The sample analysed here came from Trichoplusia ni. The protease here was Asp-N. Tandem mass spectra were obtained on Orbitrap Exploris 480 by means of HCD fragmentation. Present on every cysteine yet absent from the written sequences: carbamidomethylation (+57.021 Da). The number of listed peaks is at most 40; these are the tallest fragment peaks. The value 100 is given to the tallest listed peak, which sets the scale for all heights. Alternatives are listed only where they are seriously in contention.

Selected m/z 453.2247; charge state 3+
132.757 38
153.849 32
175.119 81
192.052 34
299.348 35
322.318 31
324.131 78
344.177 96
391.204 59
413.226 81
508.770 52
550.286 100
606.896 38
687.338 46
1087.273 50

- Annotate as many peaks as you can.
  y1+ +R (175.119); y3+ +TH (413.226); y4+ +H (550.286); y5++ +H (344.177); y9+++ (391.204); b3+ +DAH (324.131); y8-H2O++ (508.770)

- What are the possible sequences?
  DAHHPLHHTHR 0.99